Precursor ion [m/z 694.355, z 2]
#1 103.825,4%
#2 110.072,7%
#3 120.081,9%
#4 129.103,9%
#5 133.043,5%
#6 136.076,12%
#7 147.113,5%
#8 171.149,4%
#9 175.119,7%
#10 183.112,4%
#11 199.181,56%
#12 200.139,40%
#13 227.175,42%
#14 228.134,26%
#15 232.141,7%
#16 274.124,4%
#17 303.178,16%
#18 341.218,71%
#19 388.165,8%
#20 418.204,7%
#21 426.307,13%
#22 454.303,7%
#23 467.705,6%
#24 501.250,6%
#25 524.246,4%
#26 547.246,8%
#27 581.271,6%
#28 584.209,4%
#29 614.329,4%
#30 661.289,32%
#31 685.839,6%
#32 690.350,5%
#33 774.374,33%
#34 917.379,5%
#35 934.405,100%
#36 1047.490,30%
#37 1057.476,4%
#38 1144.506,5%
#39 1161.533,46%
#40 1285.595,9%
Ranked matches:
1. LLNIC(cam)LNEDAGR (99%)
Molecular formula: C57H98N18O20S
Theoretical neutral mass: 1386.6925 Da
Explained intensity: 89%
Cleavages seen: 10 of 11
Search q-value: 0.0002
Stretches of unproven order: none
Assigned peaks: 133.043 is immonium C(cam), 175.119 is y(1), 199.181 is a(2), 200.139 is internal LN-CO, 227.175 is b(2), 228.134 is internal LN, 232.141 is y(2), 274.124 is internal IC(cam), 303.178 is y(3), 341.218 is b(3), 388.165 is internal NIC(cam), 418.204 is y(4), 426.307 is a(4), 454.303 is b(4), 467.705 is y(8)^2, 501.250 is internal LNIC(cam), 524.246 is y(9)^2, 547.246 is y(5), 581.271 is y(10)^2, 614.329 is b(5), 661.289 is y(6), 685.839 is precursor-NH3^2, 774.374 is y(7), 917.379 is y(8)-NH3, 934.405 is y(8), 1047.490 is y(9), 1144.506 is y(10)-NH3, 1161.533 is y(10)

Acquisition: Species listed for the study: Caenorhabditis briggsae and Pristionchus pacificus. Sample conditions: material: whole animals (gravid adults); genotype: wild type; treatment: IgG control (rabbit IgG); time: adult; extract: immunoprecipitation. Peptides were produced with trypsin as the protease. The peptide ions were fragmented by HCD; the mass spectrometer was Q Exactive Plus.